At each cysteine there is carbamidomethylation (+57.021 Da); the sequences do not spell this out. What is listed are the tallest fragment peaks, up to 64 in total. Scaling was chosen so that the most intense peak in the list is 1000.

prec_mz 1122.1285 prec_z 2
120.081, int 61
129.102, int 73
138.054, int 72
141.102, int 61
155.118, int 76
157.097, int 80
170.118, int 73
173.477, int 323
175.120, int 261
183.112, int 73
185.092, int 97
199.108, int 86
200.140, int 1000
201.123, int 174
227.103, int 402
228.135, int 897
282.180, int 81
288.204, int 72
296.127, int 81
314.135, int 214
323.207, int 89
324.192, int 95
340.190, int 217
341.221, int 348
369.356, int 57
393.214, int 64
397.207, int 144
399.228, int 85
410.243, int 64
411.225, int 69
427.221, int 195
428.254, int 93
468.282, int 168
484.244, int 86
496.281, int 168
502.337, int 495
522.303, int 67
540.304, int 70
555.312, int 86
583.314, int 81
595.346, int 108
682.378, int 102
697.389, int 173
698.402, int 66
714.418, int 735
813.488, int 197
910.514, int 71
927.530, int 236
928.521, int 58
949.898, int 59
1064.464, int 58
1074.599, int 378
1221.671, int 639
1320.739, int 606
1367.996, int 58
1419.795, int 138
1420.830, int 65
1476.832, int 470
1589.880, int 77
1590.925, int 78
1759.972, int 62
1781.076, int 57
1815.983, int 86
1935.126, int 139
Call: NLISPELGVVFFNVPDK(hib)LR
Chance of being right: 90%
Also possible: n/a
Theoretical neutral mass: 2242.2362 Da; Error: +2.8 ppm; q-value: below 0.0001; Protein: Microtubule-associated protein 1A (Map1a, Q9QYR6); Protein positions: 126-144; Precursor neutral mass: 2242.242 Da; Stretches of unproven order: N1-L2, P5-L7, P15-D16
Fragment assignments: 120.081 is imm(F), 129.102 is int. GV-CO, 157.097 is int. GV, 175.120 is y1, 183.112 is int. IS-H2O, 185.092 is int. SP, 199.108 is int. PE-CO, 200.140 is a2, 201.123 is int. IS, 227.103 is int. PE, 228.135 is b2, 288.204 is y2, 296.127 is int. SPE-H2O, 314.135 is int. SPE, 323.207 is b3-H2O, 324.192 is b3-NH3, 340.190 is int. PEL, 341.221 is b3, 397.207 is int. PELG, 399.228 is int. ELGV, 410.243 is b4-H2O, 411.225 is b4-NH3, 427.221 is int. PDK(hib), 428.254 is b4, 496.281 is int. PELGV, 502.337 is y3, 540.304 is int. PDK(hib)L, 595.346 is int. PELGVV, 697.389 is y5-NH3, 714.418 is y5, 813.488 is y6, 910.514 is y7-NH3, 927.530 is y7, 1074.599 is y8, 1221.671 is y9, 1320.739 is y10, 1419.795 is y11, 1476.832 is y12

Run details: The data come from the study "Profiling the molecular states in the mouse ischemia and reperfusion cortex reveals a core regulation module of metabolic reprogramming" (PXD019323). Species of origin: Mus musculus. Digestion enzyme: trypsin. Fragment spectra were generated by HCD and measured on Q Exactive Plus.